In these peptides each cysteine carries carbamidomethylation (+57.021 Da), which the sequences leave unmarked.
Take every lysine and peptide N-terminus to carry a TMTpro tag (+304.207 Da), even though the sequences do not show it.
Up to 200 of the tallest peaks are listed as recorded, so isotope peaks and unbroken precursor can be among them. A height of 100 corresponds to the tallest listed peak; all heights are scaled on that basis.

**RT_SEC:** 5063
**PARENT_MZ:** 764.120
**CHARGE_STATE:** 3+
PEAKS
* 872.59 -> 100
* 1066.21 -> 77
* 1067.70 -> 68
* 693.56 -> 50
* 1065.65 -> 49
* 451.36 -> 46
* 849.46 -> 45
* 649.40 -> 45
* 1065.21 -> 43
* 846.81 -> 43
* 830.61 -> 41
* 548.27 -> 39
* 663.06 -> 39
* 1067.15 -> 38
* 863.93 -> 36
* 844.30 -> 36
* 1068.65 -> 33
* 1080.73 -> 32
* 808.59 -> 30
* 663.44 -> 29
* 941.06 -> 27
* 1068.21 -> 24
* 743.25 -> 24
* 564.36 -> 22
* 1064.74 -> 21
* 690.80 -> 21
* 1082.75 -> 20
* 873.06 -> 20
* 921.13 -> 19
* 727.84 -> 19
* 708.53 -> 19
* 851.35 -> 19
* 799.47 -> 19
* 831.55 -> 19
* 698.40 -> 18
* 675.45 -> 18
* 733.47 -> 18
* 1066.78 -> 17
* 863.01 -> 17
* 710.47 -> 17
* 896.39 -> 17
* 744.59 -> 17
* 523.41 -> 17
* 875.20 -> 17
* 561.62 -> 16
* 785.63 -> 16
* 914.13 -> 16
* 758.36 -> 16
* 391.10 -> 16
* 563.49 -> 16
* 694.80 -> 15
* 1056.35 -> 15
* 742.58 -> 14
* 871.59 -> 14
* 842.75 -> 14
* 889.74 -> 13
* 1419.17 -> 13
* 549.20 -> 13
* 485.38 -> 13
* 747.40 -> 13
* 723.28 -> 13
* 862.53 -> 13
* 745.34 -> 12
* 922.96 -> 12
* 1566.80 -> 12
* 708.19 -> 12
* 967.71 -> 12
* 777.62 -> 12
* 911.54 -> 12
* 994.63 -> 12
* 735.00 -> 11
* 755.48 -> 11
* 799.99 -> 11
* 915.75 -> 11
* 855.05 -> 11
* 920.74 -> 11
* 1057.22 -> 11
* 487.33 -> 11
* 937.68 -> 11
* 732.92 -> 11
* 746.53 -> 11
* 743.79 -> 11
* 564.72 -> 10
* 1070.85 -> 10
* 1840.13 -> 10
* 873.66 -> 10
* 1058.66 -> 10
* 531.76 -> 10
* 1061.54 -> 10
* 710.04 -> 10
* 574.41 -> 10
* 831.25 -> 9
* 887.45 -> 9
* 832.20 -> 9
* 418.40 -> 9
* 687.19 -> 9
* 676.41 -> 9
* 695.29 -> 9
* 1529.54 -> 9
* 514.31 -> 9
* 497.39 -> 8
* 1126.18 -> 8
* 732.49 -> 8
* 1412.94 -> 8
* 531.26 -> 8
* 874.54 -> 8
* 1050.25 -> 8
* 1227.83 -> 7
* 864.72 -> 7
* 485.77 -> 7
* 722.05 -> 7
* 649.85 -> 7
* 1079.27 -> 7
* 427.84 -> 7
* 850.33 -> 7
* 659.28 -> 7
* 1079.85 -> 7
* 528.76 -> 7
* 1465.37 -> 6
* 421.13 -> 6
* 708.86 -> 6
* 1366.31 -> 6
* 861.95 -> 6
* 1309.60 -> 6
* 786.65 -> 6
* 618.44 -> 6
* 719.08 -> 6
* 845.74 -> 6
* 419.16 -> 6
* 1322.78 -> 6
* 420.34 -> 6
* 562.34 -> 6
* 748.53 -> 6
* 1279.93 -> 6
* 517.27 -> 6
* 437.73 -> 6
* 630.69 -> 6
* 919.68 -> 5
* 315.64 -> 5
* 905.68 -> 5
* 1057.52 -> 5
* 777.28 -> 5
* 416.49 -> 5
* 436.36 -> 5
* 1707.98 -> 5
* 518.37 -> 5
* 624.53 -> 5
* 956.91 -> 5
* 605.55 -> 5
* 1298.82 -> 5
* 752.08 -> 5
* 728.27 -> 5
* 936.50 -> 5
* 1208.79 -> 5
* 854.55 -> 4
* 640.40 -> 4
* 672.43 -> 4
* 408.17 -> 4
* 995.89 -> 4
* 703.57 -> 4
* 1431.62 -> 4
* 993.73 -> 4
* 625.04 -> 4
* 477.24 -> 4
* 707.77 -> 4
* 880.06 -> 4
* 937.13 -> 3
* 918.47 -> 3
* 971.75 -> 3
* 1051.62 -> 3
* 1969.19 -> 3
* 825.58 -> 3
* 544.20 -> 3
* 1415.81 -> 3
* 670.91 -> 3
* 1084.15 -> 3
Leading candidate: LVLNQPLQSYHELK (high)
Modifications: only the fixed ones
Matched intensity: 25%
Bond coverage: 12 of 13
Annotated peaks:
- 418.40: b(1)
- 451.36: y(1)
- 497.39: y(5)++
- 564.36: y(2)
- 640.40: b(9)-H2O++
- 649.40: b(9)++
- 675.45: y(3)-H2O
- 676.41: y(3)-H2O iso1
- 693.56: y(3)
- 710.04: y(9)++
- 744.59: b(4)
- 758.36: parent-H2O+++
- 799.47: b(11)++
- 830.61: y(4)
- 831.25: y(11)++
- 854.55: b(5)-H2O
- 855.05: b(12)-H2O++
- 863.93: b(12)++
- 872.59: b(5)
- 887.45: y(12)++
- 911.54: b(13)-H2O++
- 920.74: b(13)++
- 937.13: y(13)++
- 993.73: y(5)
- 1064.74: b(7)-H2O
- 1080.73: y(6)
- 1082.75: b(7)
- 1208.79: y(7)
- 1840.13: b(13)

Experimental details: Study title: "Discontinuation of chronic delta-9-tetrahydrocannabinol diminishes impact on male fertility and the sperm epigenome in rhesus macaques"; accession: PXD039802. Species of origin: Macaca mulatta. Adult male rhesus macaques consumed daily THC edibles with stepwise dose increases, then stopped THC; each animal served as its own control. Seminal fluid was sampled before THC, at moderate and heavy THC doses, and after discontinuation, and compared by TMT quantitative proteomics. Experimental condition: run type: fraction series; material: seminal fluid; mixed conditions: pre-THC, moderate THC, heavy THC and post-discontinuation samples plus pooled reference. Digestion was done with trypsin. What were the spectra measured on? Orbitrap Fusion. Fragment tolerance: 0.5 m/z.